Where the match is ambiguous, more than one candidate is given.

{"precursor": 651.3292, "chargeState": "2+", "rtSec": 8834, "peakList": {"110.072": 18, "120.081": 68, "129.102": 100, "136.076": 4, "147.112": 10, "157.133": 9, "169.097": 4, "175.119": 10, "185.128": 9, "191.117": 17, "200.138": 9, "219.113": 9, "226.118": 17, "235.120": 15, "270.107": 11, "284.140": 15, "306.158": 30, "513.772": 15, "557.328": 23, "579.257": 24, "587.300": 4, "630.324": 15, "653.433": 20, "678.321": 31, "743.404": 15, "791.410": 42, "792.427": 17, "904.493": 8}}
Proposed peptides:
1) AGPGDLLVSADMR: almost certain, 99%
Theoretical neutral mass: 1300.6445 Da
Intensity explained: 34%
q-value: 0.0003
Protein: DUF4136 domain-containing protein (PP_0577, Q88QB7)
Protein positions: 117-129
Protein's organism: Pseudomonas putida
Matched peaks: 791.410 -> y7, 678.321 -> y6, 306.158 -> y2, 579.257 -> y5, 226.118 -> b3, 792.427 -> b9-18, 270.107 -> int PGD, 175.119 -> y1, 904.493 -> y8, 587.300 -> y11^2+

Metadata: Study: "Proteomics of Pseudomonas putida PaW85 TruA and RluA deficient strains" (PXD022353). The sample comes from Pseudomonas putida KT2440. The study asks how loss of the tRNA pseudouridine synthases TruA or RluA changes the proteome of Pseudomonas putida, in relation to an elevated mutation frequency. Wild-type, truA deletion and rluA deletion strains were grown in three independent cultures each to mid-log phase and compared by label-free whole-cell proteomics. Recorded for this sample: strain: PaW85 (KT2440 isogenic); material: whole cells; genotype: truA deletion; medium: M9 glucose + casamino acids; time: mid-log phase. For digestion, trypsin was used. Spectrometer: LTQ Orbitrap XL.